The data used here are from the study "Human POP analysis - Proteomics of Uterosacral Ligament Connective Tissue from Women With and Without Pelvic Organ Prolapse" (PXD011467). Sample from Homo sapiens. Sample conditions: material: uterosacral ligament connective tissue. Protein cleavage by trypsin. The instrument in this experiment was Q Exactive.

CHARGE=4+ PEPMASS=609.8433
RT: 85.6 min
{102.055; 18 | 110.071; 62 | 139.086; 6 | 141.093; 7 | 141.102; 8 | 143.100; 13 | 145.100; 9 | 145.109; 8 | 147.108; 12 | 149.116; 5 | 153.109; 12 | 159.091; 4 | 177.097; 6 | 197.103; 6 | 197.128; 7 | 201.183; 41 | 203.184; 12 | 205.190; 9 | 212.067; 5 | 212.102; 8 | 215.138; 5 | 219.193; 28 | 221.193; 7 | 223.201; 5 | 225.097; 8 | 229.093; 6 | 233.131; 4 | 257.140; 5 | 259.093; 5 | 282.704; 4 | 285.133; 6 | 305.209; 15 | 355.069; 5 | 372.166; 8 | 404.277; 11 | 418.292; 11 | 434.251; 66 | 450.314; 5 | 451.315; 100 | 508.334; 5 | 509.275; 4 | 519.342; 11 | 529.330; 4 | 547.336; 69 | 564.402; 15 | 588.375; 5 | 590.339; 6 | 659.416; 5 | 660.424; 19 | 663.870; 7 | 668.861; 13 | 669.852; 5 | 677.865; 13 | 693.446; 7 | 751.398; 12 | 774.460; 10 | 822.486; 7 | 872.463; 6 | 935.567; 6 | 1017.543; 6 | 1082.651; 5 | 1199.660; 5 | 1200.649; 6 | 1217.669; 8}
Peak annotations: 451.32 = y1 +K[+304.2054]; 564.40 = y2 +I; 282.70 = y2^2; 693.45 = y3 +E; 822.49 = y4 +E; 935.57 = y5 +L; 1082.65 = y6 +F; 434.25 = b1 +[+304.2054]-E; 547.34 = b2 +L; 660.42 = b3 +I; 774.46 = b4 +N; 1017.54 = b6 +NE; 1217.67 = b8 +LS; 677.87 = b9^2 +H; 751.40 = b10^2 +F; 872.46 = b12^2 +LE; 529.33 = b2-H2O; 1199.66 = b8-H2O; 1200.65 = b8-NH3; 668.86 = b9-H2O^2; 519.34 = a2; 197.10 = int(SH-CO); 225.10 = int(SH); 229.09 = int(NN); 257.14 = int(HF-CO); 259.09 = int(EE); 285.13 = int(HF); 372.17 = int(SHF); 102.06 = immonium E; 110.07 = immonium H
Best candidate: [+304.2054]-ELINNELSHFLEEIK[+304.2054] [0.99]
Mods: an iTRAQ 8-plex tag on the N-terminus and an iTRAQ 8-plex tag on K15; Elemental formula: C96[13C]14H178N26[15N]2O33; Calculated monoisotopic mass: 2435.3521 Da; Matched intensity: 63%; Cleavages seen: 12 of 14; Source protein: Protein S100-B (S100B, P04271); Protein positions: 35-49; Species: Homo sapiens; Neutral mass: 2435.344 Da